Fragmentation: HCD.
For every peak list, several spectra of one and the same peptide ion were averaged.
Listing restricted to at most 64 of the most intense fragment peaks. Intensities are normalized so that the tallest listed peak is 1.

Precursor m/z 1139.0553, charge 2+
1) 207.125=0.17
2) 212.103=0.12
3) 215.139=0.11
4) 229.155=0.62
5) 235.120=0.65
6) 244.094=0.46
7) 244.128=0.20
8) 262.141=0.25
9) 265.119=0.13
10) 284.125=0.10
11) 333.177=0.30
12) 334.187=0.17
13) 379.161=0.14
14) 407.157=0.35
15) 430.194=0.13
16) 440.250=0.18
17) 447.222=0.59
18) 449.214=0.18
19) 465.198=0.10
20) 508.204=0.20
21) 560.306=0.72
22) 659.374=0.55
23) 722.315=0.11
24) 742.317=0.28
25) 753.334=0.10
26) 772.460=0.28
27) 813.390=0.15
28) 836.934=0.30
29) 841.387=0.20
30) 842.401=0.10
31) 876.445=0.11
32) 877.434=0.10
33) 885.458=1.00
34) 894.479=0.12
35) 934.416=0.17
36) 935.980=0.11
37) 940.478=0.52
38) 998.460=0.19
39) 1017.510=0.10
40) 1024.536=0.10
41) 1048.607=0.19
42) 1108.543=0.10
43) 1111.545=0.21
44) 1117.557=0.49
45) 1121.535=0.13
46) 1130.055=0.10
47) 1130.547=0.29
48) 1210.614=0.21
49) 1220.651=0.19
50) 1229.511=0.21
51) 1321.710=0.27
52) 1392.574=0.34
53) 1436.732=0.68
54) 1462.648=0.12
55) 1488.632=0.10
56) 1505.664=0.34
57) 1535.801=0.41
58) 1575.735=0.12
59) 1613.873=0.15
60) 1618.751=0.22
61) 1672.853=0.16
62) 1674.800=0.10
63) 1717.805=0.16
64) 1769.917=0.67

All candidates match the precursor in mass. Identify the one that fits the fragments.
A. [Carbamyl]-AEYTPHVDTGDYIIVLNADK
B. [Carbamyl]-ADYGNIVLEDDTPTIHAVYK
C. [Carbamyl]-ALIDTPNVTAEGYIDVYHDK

Option: A; peptide: [Carbamyl]-AEYTPHVDTGDYIIVLNADK.

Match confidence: very high
Peak annotations: 207.125 = int. PH-CO; 235.120 = int. PH; 244.094 = b2; 244.128 = y2-H2O; 262.141 = y2; 265.119 = int. YT; 333.177 = y3; 334.187 = int. PHV; 379.161 = a3; 407.157 = b3; 430.194 = y4-NH3; 447.222 = y4; 449.214 = int. PHVD; 508.204 = b4; 560.306 = y5; 659.374 = y6; 742.317 = b6; 753.334 = b13++; 772.460 = y7; 813.390 = a7; 836.934 = y15++; 841.387 = b7; 842.401 = b7 isotope; 876.445 = y16-H2O++; 885.458 = y16++; 935.980 = y17++; 1017.510 = y18++; 1048.607 = y9; 1130.055 = prec-H2O++; 1130.547 = prec-NH3++; 1220.651 = y11; 1229.511 = b11; 1321.710 = y12; 1392.574 = b12; 1436.732 = y13; 1505.664 = b13; 1535.801 = y14; 1618.751 = b14; 1672.853 = y15; 1717.805 = b15; 1769.917 = y16